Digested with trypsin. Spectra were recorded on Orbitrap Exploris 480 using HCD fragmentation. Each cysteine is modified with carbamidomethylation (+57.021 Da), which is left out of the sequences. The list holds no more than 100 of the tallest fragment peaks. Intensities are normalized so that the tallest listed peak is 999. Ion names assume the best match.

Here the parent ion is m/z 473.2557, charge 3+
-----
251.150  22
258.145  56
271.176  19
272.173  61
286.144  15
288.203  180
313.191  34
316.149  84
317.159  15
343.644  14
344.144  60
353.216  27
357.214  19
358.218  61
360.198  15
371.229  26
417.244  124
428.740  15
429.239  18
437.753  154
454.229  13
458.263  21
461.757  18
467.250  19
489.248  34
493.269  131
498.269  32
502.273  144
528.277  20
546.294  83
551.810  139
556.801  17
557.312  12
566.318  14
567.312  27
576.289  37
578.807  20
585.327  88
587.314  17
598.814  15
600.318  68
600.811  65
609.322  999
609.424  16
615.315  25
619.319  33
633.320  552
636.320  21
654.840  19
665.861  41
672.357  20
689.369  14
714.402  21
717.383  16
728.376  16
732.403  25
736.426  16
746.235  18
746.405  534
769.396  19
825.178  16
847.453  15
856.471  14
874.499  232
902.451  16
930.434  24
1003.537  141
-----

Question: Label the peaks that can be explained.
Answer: int. EK = 258.15, y2-NH3 = 271.18, y2 = 288.20, b3 = 316.15, y5++ = 317.16, int. DVE = 344.14, int. EKL-H2O = 353.22, int. VEK = 357.21, int. EKL = 371.23, y3 = 417.24, y7-NH3++ = 429.24, y7++ = 437.75, int. EKLS = 458.26, prec-H2O+++ = 467.25, y8-H2O++ = 493.27, y8++ = 502.27, y4-H2O = 528.28, y4 = 546.29, y9++ = 551.81, y10-H2O++ = 600.32, y10-NH3++ = 600.81, y10++ = 609.32, y5-H2O = 615.32, y5 = 633.32, y11++ = 665.86, b6 = 672.36, y6 = 746.41, y7 = 874.50, y8 = 1003.54

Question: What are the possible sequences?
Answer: SLDVEKLSEELR
Estimated confidence: confident, 99%

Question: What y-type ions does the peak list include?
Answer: y2, y3, y4, y5, y6, y7, y8, y9, y10 and y11.

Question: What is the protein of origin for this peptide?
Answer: DNA-directed RNA polymerase subunit beta' (rpoC, Q1D7U2), residues 192 to 203.

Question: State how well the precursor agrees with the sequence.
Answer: m/z calculated: 473.2560. Resulting error: -0.5 ppm.